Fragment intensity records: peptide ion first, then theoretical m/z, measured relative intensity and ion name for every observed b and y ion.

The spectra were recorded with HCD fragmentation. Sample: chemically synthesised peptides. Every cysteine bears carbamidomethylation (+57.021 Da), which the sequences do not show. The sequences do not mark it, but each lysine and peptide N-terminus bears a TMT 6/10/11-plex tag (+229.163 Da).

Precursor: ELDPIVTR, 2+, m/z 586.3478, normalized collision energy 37
175.119:17 (y1)
276.167:2 (y2)
359.213:12 (b1)
375.235:2 (y3)
472.297:7 (b2)
585.372:100 (y5)
587.324:91 (b3)
684.377:9 (b4)
700.399:2 (y6)
797.461:14 (b5)
813.483:3 (y7)
896.529:5 (b6)
997.577:2 (b7)

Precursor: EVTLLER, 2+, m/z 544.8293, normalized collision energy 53
175.119:100 (y1)
304.162:9 (y2)
359.213:61 (b1)
417.246:4 (y3)
458.281:40 (b2)
530.330:3 (y4)
559.329:41 (b3)
631.377:2 (y5)
672.413:6 (b4)
730.446:3 (y6)

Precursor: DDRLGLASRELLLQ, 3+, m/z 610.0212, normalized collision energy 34
147.076:100 (y1)
260.160:39 (y2)
308.666:45 (b3²⁺)
345.197:76 (b1)
365.208:7 (b4²⁺)
393.719:8 (b5²⁺)
460.224:24 (b2)
485.780:5 (b7²⁺)
671.867:8 (b10²⁺)
684.920:43 (y12²⁺)
728.409:19 (b11²⁺)
742.433:97 (y13²⁺)
784.952:43 (b12²⁺)
841.494:26 (b13²⁺)
929.541:9 (y8)
1099.647:11 (y10)
1212.731:11 (y11)

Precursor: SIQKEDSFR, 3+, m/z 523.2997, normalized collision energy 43
175.119:100 (y1)
317.202:35 (b1)
322.187:6 (y2)
409.219:91 (y3)
430.286:20 (b2)
458.305:18 (b4²⁺)
505.777:6 (y6²⁺)
522.826:11 (b5²⁺)
524.246:16 (y4)
558.345:13 (b3)
569.806:6 (y7²⁺)
580.340:81 (b6²⁺)
623.856:18 (b7²⁺)
626.348:5 (y8²⁺)
653.289:7 (y5)
697.390:14 (b8²⁺)

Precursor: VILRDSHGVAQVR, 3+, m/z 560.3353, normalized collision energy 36
175.119:100 (y1)
329.239:21 (b1)
356.258:14 (b4²⁺)
383.720:11 (y7²⁺)
413.771:48 (b5²⁺)
427.236:21 (y8²⁺)
442.323:18 (b2)
457.287:14 (b6²⁺)
473.283:16 (y4)
484.749:8 (y9²⁺)
525.817:12 (b7²⁺)
554.327:92 (b8²⁺)
555.407:12 (b3)
572.352:15 (y5)
603.861:36 (b9²⁺)
619.342:14 (y11²⁺)
629.373:88 (y6)
639.380:48 (b10²⁺)
675.884:30 (y12²⁺)
703.409:81 (b11²⁺)
752.943:37 (b12²⁺)
766.432:16 (y7)
853.464:34 (y8)
968.491:18 (y9)

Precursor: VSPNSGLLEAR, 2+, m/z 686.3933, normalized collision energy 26
175.119:24 (y1)
246.156:100 (y2)
329.239:63 (b1)
416.271:45 (b2)
522.278:4 (y10²⁺)
627.366:6 (b4)
745.420:6 (y7)
771.420:12 (b6)
884.504:23 (b7)
956.516:39 (y9)
997.588:13 (b8)
1043.548:72 (y10)
1126.631:77 (b9)
1197.668:14 (b10)

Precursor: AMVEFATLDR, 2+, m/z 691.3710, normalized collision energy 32
175.119:100 (y1)
290.146:5 (y2)
301.207:30 (b1)
403.230:2 (y3)
432.248:24 (b2)
504.278:4 (y4)
531.316:20 (b3)
575.315:5 (y5)
660.359:53 (b4)
722.383:23 (y6)
807.427:26 (b5)
851.426:16 (y7)
878.464:29 (b6)
950.494:19 (y8)
979.512:25 (b7)
1081.535:33 (y9)
1092.596:6 (b8)
1207.623:53 (b9)